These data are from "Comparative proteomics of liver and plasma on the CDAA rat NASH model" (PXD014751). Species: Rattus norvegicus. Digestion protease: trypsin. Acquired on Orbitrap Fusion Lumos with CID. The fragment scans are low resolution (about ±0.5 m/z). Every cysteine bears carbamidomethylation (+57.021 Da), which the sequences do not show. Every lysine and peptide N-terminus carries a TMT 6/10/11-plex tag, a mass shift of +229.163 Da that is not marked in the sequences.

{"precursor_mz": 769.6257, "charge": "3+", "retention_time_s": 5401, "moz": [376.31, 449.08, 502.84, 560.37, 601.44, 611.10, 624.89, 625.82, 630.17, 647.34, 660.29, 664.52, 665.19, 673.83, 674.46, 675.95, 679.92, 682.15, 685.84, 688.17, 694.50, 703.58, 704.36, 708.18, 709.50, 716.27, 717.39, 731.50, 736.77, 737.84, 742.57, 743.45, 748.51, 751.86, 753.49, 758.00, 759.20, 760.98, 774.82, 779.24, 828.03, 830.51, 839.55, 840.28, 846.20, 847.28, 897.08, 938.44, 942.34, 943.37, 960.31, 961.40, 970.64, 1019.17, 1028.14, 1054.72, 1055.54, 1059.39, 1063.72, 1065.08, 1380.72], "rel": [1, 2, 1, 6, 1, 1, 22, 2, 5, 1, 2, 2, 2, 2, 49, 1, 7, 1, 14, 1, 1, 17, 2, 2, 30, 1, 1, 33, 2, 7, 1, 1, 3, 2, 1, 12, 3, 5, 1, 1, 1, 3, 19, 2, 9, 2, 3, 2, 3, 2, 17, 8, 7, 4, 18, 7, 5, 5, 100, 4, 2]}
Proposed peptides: {"HCECSTDEVNSEDM(+15.99)DAY": "99%"}
Calculated monoisotopic mass: 2305.8612 Da
Precursor mass error: -2.6 ppm
Intensity explained: 62%
Bond coverage: 8 of 16
Taxon: Rattus norvegicus
Neutral mass: 2305.855 Da
Ions assigned: 630.17 (y5), 846.20 (y7), 960.31 (y8), 1059.39 (y9), 560.37 (b7^2+), 624.89 (b8^2+), 674.46 (b9^2+), 731.50 (b10^2+), 839.55 (b12^2+), 897.08 (b13^2+), 1028.14 (b15^2+), 1063.72 (b16^2+), 942.34 (y8-H2O), 665.19 (b9-H2O^2+), 847.28 (y7 isotope)